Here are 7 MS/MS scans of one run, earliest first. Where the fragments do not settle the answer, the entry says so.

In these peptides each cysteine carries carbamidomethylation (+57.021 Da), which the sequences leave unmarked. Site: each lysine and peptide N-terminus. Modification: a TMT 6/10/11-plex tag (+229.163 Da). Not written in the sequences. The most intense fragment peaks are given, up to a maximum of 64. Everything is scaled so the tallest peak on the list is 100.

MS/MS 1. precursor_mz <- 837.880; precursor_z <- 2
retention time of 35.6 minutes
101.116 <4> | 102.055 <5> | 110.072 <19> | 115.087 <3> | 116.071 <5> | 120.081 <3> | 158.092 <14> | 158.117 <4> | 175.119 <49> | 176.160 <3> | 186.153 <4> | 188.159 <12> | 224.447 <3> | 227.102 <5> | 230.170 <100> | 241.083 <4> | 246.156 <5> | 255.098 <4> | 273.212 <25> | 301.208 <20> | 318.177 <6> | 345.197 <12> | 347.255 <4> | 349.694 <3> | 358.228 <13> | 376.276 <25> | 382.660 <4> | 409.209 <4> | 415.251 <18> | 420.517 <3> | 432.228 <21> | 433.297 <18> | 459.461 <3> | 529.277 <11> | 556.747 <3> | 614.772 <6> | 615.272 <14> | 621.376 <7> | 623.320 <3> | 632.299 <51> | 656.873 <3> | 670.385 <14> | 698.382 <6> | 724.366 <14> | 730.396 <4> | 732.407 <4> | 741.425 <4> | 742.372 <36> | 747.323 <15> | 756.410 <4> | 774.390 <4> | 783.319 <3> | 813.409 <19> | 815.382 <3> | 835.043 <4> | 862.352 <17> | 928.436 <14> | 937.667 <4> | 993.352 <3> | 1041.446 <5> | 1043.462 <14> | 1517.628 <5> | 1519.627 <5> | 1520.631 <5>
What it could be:
1) AGGPWDDDNAEE(+14.02)R (good, 85%)
Calculated mass: 1673.7484 Da | Matched intensity: 57% | Protein: Microtubule-associated protein (Map4, A0A0G2JFH2)
Explained peaks:
101.116 <4> unassigned | 102.055 <5> E immonium | 110.072 <19> unassigned | 115.087 <3> unassigned | 116.071 <5> unassigned | 120.081 <3> unassigned | 158.092 <14> y1-17 | 158.117 <4> unassigned | 175.119 <49> y1 | 176.160 <3> unassigned | 186.153 <4> unassigned | 188.159 <12> unassigned | 224.447 <3> unassigned | 227.102 <5> unassigned | 230.170 <100> intact tag | 241.083 <4> unassigned | 246.156 <5> unassigned | 255.098 <4> unassigned | 273.212 <25> a1 | 301.208 <20> b1 | 318.177 <6> y2 | 345.197 <12> unassigned | 347.255 <4> unassigned | 349.694 <3> unassigned | 358.228 <13> b2 | 376.276 <25> unassigned | 382.660 <4> unassigned | 409.209 <4> unassigned | 415.251 <18> b3 | 420.517 <3> unassigned | 432.228 <21> unassigned | 433.297 <18> unassigned | 459.461 <3> unassigned | 529.277 <11> unassigned | 556.747 <3> unassigned | 614.772 <6> unassigned | 615.272 <14> y5-17 | 621.376 <7> unassigned | 623.320 <3> unassigned | 632.299 <51> y5 | 656.873 <3> unassigned | 670.385 <14> a5 | 698.382 <6> b5 | 724.366 <14> unassigned | 730.396 <4> unassigned | 732.407 <4> unassigned | 741.425 <4> unassigned | 742.372 <36> unassigned | 747.323 <15> y6 | 756.410 <4> unassigned | 774.390 <4> unassigned | 783.319 <3> unassigned | 813.409 <19> b6 | 815.382 <3> unassigned | 835.043 <4> unassigned | 862.352 <17> y7 | 928.436 <14> b7 | 937.667 <4> unassigned | 993.352 <3> unassigned | 1041.446 <5> unassigned | 1043.462 <14> b8 | 1517.628 <5> unassigned | 1519.627 <5> unassigned | 1520.631 <5> unassigned

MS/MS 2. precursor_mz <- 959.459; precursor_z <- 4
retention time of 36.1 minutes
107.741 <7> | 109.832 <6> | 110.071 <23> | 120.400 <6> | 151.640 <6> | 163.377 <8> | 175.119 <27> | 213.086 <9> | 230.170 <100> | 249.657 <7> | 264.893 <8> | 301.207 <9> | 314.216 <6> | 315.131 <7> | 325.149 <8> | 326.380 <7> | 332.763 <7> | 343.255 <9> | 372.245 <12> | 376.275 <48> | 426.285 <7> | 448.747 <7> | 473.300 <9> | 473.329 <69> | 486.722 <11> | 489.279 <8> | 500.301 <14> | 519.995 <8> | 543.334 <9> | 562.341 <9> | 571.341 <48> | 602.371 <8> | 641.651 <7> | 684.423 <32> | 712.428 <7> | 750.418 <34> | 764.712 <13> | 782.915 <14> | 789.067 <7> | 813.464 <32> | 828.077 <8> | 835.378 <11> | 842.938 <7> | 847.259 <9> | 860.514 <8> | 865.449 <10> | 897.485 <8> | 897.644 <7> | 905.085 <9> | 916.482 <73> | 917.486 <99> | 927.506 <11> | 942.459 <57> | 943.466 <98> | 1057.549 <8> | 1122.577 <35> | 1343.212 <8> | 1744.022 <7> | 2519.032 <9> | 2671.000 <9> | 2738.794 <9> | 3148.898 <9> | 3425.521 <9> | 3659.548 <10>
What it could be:
1) AAQALEGGEEADGDPTHSKDCN(+0.98)GSLDTSGEK (good, 90%)
Calculated mass: 3833.8106 Da | Matched intensity: 37% | Protein: Sodium channel protein type 4 subunit alpha (Scn4a, Q9ER60)
Explained peaks:
107.741 <7> unassigned | 109.832 <6> unassigned | 110.071 <23> H immonium | 120.400 <6> unassigned | 151.640 <6> unassigned | 163.377 <8> unassigned | 175.119 <27> unassigned | 213.086 <9> unassigned | 230.170 <100> intact tag | 249.657 <7> unassigned | 264.893 <8> unassigned | 301.207 <9> b1 | 314.216 <6> unassigned | 315.131 <7> unassigned | 325.149 <8> unassigned | 326.380 <7> unassigned | 332.763 <7> unassigned | 343.255 <9> unassigned | 372.245 <12> b2 | 376.275 <48> y1 | 426.285 <7> unassigned | 448.747 <7> unassigned | 473.300 <9> unassigned | 473.329 <69> unassigned | 486.722 <11> unassigned | 489.279 <8> unassigned | 500.301 <14> b3 | 519.995 <8> unassigned | 543.334 <9> unassigned | 562.341 <9> y3 | 571.341 <48> b4 | 602.371 <8> unassigned | 641.651 <7> unassigned | 684.423 <32> b5 | 712.428 <7> unassigned | 750.418 <34> y5 | 764.712 <13> y17^3 | 782.915 <14> unassigned | 789.067 <7> unassigned | 813.464 <32> b6 | 828.077 <8> unassigned | 835.378 <11> unassigned | 842.938 <7> unassigned | 847.259 <9> unassigned | 860.514 <8> unassigned | 865.449 <10> y6 | 897.485 <8> unassigned | 897.644 <7> unassigned | 905.085 <9> b22^3 | 916.482 <73> unassigned | 917.486 <99> unassigned | 927.506 <11> b8 | 942.459 <57> unassigned | 943.466 <98> unassigned | 1057.549 <8> unassigned | 1122.577 <35> y9 | 1343.212 <8> unassigned | 1744.022 <7> unassigned | 2519.032 <9> unassigned | 2671.000 <9> unassigned | 2738.794 <9> unassigned | 3148.898 <9> unassigned | 3425.521 <9> unassigned | 3659.548 <10> unassigned

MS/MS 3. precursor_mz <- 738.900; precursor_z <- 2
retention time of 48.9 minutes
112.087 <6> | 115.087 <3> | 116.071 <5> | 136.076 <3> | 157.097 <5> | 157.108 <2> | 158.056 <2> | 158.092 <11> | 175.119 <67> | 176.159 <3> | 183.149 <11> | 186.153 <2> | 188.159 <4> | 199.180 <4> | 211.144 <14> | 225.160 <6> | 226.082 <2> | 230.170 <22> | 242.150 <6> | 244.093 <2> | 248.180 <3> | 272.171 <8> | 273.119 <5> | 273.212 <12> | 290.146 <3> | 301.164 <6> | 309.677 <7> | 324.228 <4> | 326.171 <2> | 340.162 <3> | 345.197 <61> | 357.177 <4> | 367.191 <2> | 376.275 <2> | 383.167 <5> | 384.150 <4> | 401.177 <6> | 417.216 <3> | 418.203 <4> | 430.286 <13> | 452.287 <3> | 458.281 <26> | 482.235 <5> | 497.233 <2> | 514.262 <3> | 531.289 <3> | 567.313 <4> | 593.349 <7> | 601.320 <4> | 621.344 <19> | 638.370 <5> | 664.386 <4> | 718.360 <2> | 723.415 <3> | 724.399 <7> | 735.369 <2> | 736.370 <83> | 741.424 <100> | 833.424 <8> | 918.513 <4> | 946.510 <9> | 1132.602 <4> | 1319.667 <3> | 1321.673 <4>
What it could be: not identified

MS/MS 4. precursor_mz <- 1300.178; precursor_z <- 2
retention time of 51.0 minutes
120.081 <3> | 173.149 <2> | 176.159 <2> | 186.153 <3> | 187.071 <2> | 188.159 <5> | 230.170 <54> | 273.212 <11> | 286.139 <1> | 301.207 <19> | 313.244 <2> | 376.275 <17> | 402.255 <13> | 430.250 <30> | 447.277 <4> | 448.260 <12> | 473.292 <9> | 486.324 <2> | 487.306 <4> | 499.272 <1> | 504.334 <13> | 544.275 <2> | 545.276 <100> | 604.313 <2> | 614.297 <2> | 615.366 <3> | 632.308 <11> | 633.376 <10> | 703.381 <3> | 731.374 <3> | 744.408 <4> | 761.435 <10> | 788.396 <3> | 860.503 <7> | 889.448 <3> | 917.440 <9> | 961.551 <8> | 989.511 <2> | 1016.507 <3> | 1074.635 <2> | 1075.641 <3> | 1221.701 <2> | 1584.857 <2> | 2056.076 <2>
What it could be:
1) AEN(+0.98)SVGEVSSSTFLTVQEQK (firm, 99%)
Calculated mass: 2598.3430 Da | Matched intensity: 88% | Protein: Titin (Ttn, A2ASS6)
Explained peaks:
120.081 <3> F immonium | 173.149 <2> unassigned | 176.159 <2> unassigned | 186.153 <3> unassigned | 187.071 <2> GE internal | 188.159 <5> unassigned | 230.170 <54> intact tag | 273.212 <11> a1 | 286.139 <1> VGE internal | 301.207 <19> b1 | 313.244 <2> unassigned | 376.275 <17> y1 | 402.255 <13> a2 | 430.250 <30> b2 | 447.277 <4> unassigned | 448.260 <12> unassigned | 473.292 <9> unassigned | 486.324 <2> y2-18 | 487.306 <4> y2-17 | 499.272 <1> unassigned | 504.334 <13> y2 | 544.275 <2> unassigned | 545.276 <100> b3 | 604.313 <2> a4 | 614.297 <2> b4-18 | 615.366 <3> y3-18 | 632.308 <11> b4 | 633.376 <10> y3 | 703.381 <3> a5 | 731.374 <3> b5 | 744.408 <4> y4-17 | 761.435 <10> y4 | 788.396 <3> b6 | 860.503 <7> y5 | 889.448 <3> a7 | 917.440 <9> b7 | 961.551 <8> y6 | 989.511 <2> unassigned | 1016.507 <3> b8 | 1074.635 <2> y7 | 1075.641 <3> y7 iso1 | 1221.701 <2> y8 | 1584.857 <2> unassigned | 2056.076 <2> unassigned

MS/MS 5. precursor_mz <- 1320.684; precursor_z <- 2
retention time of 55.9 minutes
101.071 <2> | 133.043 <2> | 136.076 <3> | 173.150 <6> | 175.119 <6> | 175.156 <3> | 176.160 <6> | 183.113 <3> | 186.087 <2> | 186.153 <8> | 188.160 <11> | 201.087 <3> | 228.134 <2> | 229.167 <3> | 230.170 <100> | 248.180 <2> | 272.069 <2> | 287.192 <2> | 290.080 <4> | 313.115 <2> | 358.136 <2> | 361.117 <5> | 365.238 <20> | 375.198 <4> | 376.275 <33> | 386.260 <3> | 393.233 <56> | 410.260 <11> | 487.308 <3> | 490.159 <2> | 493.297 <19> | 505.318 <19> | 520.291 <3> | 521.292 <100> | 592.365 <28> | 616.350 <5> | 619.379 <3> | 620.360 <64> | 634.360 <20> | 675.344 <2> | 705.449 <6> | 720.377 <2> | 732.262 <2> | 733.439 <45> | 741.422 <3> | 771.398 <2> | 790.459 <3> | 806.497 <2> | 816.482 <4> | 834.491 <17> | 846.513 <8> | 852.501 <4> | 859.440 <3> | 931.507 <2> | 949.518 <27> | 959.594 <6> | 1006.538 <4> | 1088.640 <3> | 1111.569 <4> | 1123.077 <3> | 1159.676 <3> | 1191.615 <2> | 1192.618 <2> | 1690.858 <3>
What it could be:
1) YQVITN(+0.98)GGQCEAELIVEEK via the M+1 peak (good, 90%)
Calculated mass: 2638.3566 Da | Matched intensity: 86% | Protein: Myosin-binding protein C, fast-type (Mybpc2, Q5XKE0)
Explained peaks:
101.071 <2> Q immonium | 133.043 <2> C(cam) immonium | 136.076 <3> Y immonium | 173.150 <6> unassigned | 175.119 <6> unassigned | 175.156 <3> unassigned | 176.160 <6> unassigned | 183.113 <3> unassigned | 186.087 <2> GQ internal | 186.153 <8> unassigned | 188.160 <11> unassigned | 201.087 <3> EA internal | 228.134 <2> QV internal | 229.167 <3> unassigned | 230.170 <100> intact tag | 248.180 <2> unassigned | 272.069 <2> CE-18 internal | 287.192 <2> unassigned | 290.080 <4> CE internal | 313.115 <2> unassigned | 358.136 <2> N(+0.98)GGQ internal | 361.117 <5> CEA internal | 365.238 <20> a1 | 375.198 <4> unassigned | 376.275 <33> y1 | 386.260 <3> unassigned | 393.233 <56> b1 | 410.260 <11> unassigned | 487.308 <3> y2-18 | 490.159 <2> CEAE internal | 493.297 <19> a2 | 505.318 <19> y2 | 520.291 <3> unassigned | 521.292 <100> b2 | 592.365 <28> a3 | 616.350 <5> y3-18 | 619.379 <3> unassigned | 620.360 <64> b3 | 634.360 <20> y3 | 675.344 <2> unassigned | 705.449 <6> a4 | 720.377 <2> unassigned | 732.262 <2> unassigned | 733.439 <45> b4 | 741.422 <3> unassigned | 771.398 <2> unassigned | 790.459 <3> unassigned | 806.497 <2> a5 | 816.482 <4> b5-18 | 834.491 <17> b5 | 846.513 <8> y5 | 852.501 <4> unassigned | 859.440 <3> unassigned | 931.507 <2> b6-18 | 949.518 <27> b6 | 959.594 <6> y6 | 1006.538 <4> b7 | 1088.640 <3> y7 | 1111.569 <4> unassigned | 1123.077 <3> unassigned | 1159.676 <3> y8 | 1191.615 <2> b9 | 1192.618 <2> b9 iso1 | 1690.858 <3> y13

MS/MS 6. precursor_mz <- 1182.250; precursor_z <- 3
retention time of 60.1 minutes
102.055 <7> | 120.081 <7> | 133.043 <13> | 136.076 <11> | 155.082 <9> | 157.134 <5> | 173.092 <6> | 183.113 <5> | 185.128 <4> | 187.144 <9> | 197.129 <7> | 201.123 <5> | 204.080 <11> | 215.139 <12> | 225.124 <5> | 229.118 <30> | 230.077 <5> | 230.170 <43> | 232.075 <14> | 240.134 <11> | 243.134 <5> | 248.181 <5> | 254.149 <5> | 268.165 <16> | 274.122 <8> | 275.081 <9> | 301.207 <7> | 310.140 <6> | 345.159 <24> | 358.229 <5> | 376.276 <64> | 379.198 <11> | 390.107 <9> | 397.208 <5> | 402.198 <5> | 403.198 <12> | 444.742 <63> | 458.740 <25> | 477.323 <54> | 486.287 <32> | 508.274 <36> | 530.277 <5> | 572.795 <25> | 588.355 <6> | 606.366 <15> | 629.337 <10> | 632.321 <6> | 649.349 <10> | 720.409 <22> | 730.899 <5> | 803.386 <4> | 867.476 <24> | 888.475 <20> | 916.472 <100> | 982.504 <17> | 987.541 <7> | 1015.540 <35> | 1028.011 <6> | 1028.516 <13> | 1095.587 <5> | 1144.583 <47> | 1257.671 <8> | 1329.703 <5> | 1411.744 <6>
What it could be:
1) AGQYD(-18.01)GLVELATICALCNDSSLDFNETK (good, 85%)
Calculated mass: 3543.7267 Da | Matched intensity: 74% | Protein: Sarcoplasmic/endoplasmic reticulum calcium ATPase 1 (Atp2a1, Q8R429)
Explained peaks:
102.055 <7> E immonium | 120.081 <7> F immonium | 133.043 <13> C(cam) immonium | 136.076 <11> Y immonium | 155.082 <9> AT-18 internal | 157.134 <5> LA-28 internal | 173.092 <6> AT internal | 183.113 <5> SL-18 internal | 185.128 <4> LA internal | 187.144 <9> TI-28 internal | 197.129 <7> TI-18 internal | 201.123 <5> SL internal | 204.080 <11> CA-28 internal | 215.139 <12> TI internal | 225.124 <5> EL-18 internal | 229.118 <30> VE internal | 230.077 <5> ND internal | 230.170 <43> intact tag | 232.075 <14> CA internal | 240.134 <11> unassigned | 243.134 <5> EL internal | 248.181 <5> unassigned | 254.149 <5> unassigned | 268.165 <16> unassigned | 274.122 <8> IC internal | 275.081 <9> CN internal | 301.207 <7> b1 | 310.140 <6> unassigned | 345.159 <24> ICA internal | 358.229 <5> b2 | 376.276 <64> y1 | 379.198 <11> unassigned | 390.107 <9> CND internal | 397.208 <5> unassigned | 402.198 <5> unassigned | 403.198 <12> unassigned | 444.742 <63> unassigned | 458.740 <25> unassigned | 477.323 <54> y2 | 486.287 <32> b3 | 508.274 <36> unassigned | 530.277 <5> unassigned | 572.795 <25> unassigned | 588.355 <6> y3-18 | 606.366 <15> y3 | 629.337 <10> unassigned | 632.321 <6> b4-17 | 649.349 <10> b4 | 720.409 <22> y4 | 730.899 <5> unassigned | 803.386 <4> b6 | 867.476 <24> y5 | 888.475 <20> a7 | 916.472 <100> b7 | 982.504 <17> y6 | 987.541 <7> a8 | 1015.540 <35> b8 | 1028.011 <6> unassigned | 1028.516 <13> unassigned | 1095.587 <5> y7 | 1144.583 <47> b9 | 1257.671 <8> b10 | 1329.703 <5> unassigned | 1411.744 <6> b12-18

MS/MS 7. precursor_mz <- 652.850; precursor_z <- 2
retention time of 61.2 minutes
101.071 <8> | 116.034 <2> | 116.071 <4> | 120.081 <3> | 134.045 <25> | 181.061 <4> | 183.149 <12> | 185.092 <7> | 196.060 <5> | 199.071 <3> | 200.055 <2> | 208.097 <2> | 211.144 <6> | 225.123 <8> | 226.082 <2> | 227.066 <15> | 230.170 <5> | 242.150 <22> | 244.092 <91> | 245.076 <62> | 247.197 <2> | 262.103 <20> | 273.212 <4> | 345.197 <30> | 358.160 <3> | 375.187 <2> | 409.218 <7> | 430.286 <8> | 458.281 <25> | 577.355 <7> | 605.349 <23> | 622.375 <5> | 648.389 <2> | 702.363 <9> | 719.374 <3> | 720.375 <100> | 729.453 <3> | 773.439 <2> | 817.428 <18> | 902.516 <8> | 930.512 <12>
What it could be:
1) DLFDPIIQD (firm, 99%)
Calculated mass: 1303.6863 Da | Matched intensity: 86% | Protein: Creatine kinase M-type (Ckm, P07310) | Specificity: one end was not made by the enzyme
Explained peaks:
101.071 <8> Q immonium | 116.034 <2> y1-18 | 116.071 <4> unassigned | 120.081 <3> F immonium | 134.045 <25> y1 | 181.061 <4> unassigned | 183.149 <12> PI-28 internal | 185.092 <7> unassigned | 196.060 <5> unassigned | 199.071 <3> unassigned | 200.055 <2> unassigned | 208.097 <2> unassigned | 211.144 <6> PI internal | 225.123 <8> unassigned | 226.082 <2> unassigned | 227.066 <15> unassigned | 230.170 <5> intact tag | 242.150 <22> IQ internal | 244.092 <91> y2-18 | 245.076 <62> y2-17 | 247.197 <2> unassigned | 262.103 <20> y2 | 273.212 <4> unassigned | 345.197 <30> b1 | 358.160 <3> y3-17 | 375.187 <2> y3 | 409.218 <7> unassigned | 430.286 <8> a2 | 458.281 <25> b2 | 577.355 <7> a3 | 605.349 <23> b3 | 622.375 <5> unassigned | 648.389 <2> unassigned | 702.363 <9> b4-18 | 719.374 <3> unassigned | 720.375 <100> b4 | 729.453 <3> unassigned | 773.439 <2> unassigned | 817.428 <18> b5 | 902.516 <8> a6 | 930.512 <12> b6

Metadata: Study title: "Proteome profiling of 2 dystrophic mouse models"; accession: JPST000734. The origin of the sample is Mus musculus. Sample conditions: strain: C57BL/6 background; material: tibialis anterior muscle; health: mixed: healthy and Duchenne muscular dystrophy models; time: 16 weeks of age; multiplexed genotypes: wild type, mdx, mdx52 (3 mice each); fraction: IEF fraction 07. Protease used: trypsin. Instrument: Q Exactive (fragmentation by HCD).